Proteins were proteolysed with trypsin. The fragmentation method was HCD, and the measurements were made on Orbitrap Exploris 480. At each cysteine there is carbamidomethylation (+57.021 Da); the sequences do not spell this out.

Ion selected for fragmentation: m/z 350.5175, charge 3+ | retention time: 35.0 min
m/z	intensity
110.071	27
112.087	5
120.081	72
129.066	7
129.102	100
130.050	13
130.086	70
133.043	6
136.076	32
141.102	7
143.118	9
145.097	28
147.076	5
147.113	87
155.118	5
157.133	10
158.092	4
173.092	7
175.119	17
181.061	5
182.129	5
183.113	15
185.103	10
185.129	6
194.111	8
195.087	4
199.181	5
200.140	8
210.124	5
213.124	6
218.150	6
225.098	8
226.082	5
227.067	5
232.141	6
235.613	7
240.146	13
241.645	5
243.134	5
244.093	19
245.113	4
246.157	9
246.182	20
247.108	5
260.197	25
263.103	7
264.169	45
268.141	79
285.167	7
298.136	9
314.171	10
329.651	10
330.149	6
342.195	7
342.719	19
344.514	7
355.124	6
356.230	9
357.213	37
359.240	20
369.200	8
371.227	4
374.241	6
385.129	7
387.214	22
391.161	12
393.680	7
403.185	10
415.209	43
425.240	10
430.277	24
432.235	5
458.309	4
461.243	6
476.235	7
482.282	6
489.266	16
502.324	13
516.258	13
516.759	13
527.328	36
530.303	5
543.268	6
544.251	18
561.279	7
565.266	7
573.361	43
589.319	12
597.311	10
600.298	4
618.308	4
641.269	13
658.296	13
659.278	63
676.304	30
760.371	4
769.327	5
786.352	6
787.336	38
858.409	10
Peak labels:
  112.087 imm(R-NH3)
  120.081 imm(F)
  129.102 y1-H2O
  130.086 y1-NH3
  147.113 y1
  244.093 internal DQ
  246.182 y2
  268.141 b2-NH3
  285.167 b2
  329.651 b5-H2O^2+
  344.514 parent-H2O^3+
  356.230 y3-H2O
  357.213 y3-NH3
  374.241 y3
  393.680 b6-H2O^2+
  415.209 b3-NH3
  432.235 b3
  461.243 y7^2+
  489.266 y4
  543.268 b4-H2O
  544.251 b4-NH3
  561.279 b4
  600.298 y5-H2O
  618.308 y5
  658.296 b5-H2O
  659.278 b5-NH3
  676.304 b5
  786.352 b6-H2O
  787.336 b6-NH3
Peptide matches:
1) QRFEDQVK (99%)
PTMs: none; Molecular formula: C45H72N14O15; Calculated mass: 1048.5302 Da; Matched intensity: 50%; Cleavages seen: 7 of 7; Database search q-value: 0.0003
Probably mixed in: KYYDIHGR, 3+, precursor 351.18. Ions: y1 175.119, y2 232.141, y3 369.200, y4 482.282, y5 597.311, y6 760.371